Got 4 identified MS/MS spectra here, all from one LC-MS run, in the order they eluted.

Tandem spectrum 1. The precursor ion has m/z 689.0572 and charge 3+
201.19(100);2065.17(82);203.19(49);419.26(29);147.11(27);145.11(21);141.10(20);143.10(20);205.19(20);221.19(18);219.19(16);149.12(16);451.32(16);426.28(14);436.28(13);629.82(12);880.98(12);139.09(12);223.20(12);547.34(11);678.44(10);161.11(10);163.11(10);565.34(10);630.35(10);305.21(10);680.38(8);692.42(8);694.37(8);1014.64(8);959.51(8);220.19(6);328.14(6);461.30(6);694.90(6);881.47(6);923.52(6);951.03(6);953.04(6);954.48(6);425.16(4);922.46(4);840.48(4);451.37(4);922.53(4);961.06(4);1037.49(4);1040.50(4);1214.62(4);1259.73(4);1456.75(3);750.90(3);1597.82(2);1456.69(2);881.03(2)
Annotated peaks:
parent: 2065.17
b1: 419.26
y1: 451.32
b2++: 426.28
y3: 678.44
b6++: 694.37
b3: 1014.64
y5: 922.53
y7: 1214.62
b7++: 750.90
b8-NH3: 1597.82
Peptide matches:
1. [iTRAQ8plex]-NK[iTRAQ8plex]YEDEINK[iTRAQ8plex]: 0.90

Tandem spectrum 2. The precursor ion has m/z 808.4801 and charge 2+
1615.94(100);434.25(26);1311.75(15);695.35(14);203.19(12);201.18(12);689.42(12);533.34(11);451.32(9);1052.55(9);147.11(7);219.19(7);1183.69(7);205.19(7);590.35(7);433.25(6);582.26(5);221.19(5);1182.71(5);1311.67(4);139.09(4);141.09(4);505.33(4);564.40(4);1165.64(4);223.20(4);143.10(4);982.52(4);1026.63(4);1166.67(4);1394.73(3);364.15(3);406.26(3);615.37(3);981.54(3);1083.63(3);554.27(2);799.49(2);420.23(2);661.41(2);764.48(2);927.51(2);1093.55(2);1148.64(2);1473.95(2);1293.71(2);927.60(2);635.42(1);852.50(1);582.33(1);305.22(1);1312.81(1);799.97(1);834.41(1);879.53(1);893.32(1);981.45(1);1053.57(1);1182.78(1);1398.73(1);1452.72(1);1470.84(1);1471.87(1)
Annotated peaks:
b1: 434.25
b4: 689.42
y1: 451.32
b7: 1052.55
b3: 590.35
y8: 1182.71
a2: 505.33
y2: 564.40
b8: 1165.64
y6: 1026.63
a1: 406.26
y7: 1083.63
parent-H2O++: 799.49
y4: 764.48
parent-NH3++: 799.97
Peptide matches:
1. [iTRAQ8plex]-EVGVYEALK[iTRAQ8plex]: 0.99

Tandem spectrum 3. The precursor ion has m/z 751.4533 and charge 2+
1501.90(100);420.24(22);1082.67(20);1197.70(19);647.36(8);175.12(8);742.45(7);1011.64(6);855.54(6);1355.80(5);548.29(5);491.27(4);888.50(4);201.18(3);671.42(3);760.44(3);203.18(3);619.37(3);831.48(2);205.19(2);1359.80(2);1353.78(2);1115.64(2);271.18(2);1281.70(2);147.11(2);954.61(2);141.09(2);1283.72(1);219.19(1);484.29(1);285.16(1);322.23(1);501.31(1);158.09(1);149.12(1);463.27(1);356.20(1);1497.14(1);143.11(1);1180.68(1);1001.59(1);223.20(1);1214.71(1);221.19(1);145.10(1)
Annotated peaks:
parent: 1501.90
b1: 420.24
y11: 1082.67
b4: 647.36
y1: 175.12
y7: 742.45
y10: 1011.64
y8: 855.54
b3: 548.29
b2: 491.27
b7: 888.50
y6: 671.42
b5: 760.44
a4: 619.37
b6: 831.48
b9: 1115.64
y2-NH3: 271.18
y9: 954.61
y4-NH3: 484.29
internal GLN: 285.16
y4: 501.31
y1-NH3: 158.09
a2: 463.27
b8: 1001.59
b10: 1214.71
Peptide matches:
1. [iTRAQ8plex]-DAGVIAGLNVLR: 0.99

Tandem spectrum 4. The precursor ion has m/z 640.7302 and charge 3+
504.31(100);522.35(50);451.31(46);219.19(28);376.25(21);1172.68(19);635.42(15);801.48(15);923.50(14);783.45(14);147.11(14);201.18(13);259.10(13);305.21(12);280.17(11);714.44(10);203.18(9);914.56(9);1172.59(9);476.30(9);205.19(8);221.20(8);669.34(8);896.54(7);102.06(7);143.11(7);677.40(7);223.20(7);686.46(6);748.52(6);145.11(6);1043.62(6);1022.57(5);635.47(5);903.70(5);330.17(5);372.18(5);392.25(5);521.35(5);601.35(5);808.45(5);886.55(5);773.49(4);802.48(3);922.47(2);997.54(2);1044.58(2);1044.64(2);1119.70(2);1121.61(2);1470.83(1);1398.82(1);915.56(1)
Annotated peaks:
b2: 504.31
y2: 522.35
y1: 451.31
b1: 376.25
b5: 801.48
tag ion: 305.21
b4: 714.44
b6: 914.56
b6-H2O: 896.54
y4: 748.52
b7: 1043.62
internal SLE: 330.17
b3: 601.35
y7: 1119.70
b10: 1398.82
Peptide matches:
1. [iTRAQ8plex]-AQPLSLEELLAK[iTRAQ8plex]: 0.90

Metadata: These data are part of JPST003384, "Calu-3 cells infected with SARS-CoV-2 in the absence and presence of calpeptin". Derived from Homo sapiens. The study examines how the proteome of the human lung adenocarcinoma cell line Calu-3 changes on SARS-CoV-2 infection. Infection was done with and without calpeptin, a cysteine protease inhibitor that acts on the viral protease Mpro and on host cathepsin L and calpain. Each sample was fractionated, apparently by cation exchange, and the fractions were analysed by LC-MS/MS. Recorded for this sample: strain: Calu-3; material: cells. Proteolytic enzyme: trypsin. Mass spectrometer used: TripleTOF 5600.